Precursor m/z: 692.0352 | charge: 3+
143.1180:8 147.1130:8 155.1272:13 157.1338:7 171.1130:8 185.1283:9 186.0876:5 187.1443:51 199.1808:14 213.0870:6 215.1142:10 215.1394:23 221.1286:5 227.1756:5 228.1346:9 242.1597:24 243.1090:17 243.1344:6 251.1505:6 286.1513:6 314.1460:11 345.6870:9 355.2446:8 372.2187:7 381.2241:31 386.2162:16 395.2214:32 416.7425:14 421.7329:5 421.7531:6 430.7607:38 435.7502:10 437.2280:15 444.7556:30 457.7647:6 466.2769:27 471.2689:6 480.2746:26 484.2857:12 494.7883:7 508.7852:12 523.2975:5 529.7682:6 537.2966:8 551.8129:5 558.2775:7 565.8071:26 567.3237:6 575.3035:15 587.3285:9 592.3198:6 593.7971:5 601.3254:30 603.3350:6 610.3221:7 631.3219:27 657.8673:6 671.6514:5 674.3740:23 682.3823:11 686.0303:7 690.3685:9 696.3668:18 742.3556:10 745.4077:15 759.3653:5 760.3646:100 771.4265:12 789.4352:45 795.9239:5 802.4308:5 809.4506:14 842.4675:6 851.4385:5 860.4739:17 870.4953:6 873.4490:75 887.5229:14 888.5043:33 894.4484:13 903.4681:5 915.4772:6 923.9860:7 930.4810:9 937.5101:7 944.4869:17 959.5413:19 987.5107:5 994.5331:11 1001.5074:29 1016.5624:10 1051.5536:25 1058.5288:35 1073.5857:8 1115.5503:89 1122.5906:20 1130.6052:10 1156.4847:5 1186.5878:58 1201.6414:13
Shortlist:
1) TIK[Label:13C(6)15N(2)]HDSVVAGGGAIEM[Oxidation]ELSK[Label:13C(6)15N(2)] - 0.99
PTMs: a heavy SILAC label on K3, oxidation on M16 and a heavy SILAC label on K20
Formula: C75[13C]12H148N20[15N]4O31S
Theoretical neutral mass: 2073.0747 Da
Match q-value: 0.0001
Protein match: T-complex protein 1 subunit eta (CCT7, Q9VHL2)
Species: Drosophila melanogaster
Neutral mass: 2073.084 Da
Residues the ladder does not order: T1-I2, K3-D5
Fragment annotation:
- y1, 155.13
- y2, 242.16
- y3, 355.24
- y4, 484.29
- y5, 631.32
- y6, 760.36
- y7, 873.45
- y7^2, 437.23
- y8, 944.49
- y9, 1001.51
- y10, 1058.53
- y10^2, 529.77
- y11, 1115.55
- y11^2, 558.28
- y12, 1186.59
- y12^2, 593.80
- y18^2, 930.48
- b2, 215.14
- b5, 603.34
- b6, 690.37
- b6^2, 345.69
- b7, 789.44
- b7^2, 395.22
- b8, 888.50
- b8^2, 444.76
- b9, 959.54
- b9^2, 480.27
- b10, 1016.56
- b10^2, 508.79
- b11, 1073.59
- b11^2, 537.30
- b12, 1130.61
- b12^2, 565.81
- b13, 1201.64
- b13^2, 601.33
- b14^2, 657.87
- y4-18, 466.28
- y5-64, 567.32
- y6-64, 696.37
- y6-18, 742.36
- y7-64, 809.45
- y9-64, 937.51
- y10-64, 994.53
- y11-64, 1051.55
- y12-64, 1122.59
- b7-18, 771.43
- b7-18^2, 386.22
- b8-18, 870.50
- b8-18^2, 435.75
- b9-18^2, 471.27
- b13-18^2, 592.32
- a2, 187.14
- parent-18^3, 686.03
- internal-VA-28, 143.12
- internal-AI-28, 157.13
- internal-VA, 171.11
- internal-AI, 185.13
- internal-AGG, 186.09
- internal-VAG, 228.13
- internal-AGGG, 243.11
- internal-IE, 243.13

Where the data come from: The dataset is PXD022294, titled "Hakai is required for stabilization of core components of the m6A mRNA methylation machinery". The sample under study is from Drosophila melanogaster. Sample conditions: strain: S2R+; material: cells; silac mix: Hakai knockdown (heavy) vs lacZ control knockdown (light), forward. Proteins were proteolysed with trypsin. Run on Q Exactive Plus, fragmented with HCD.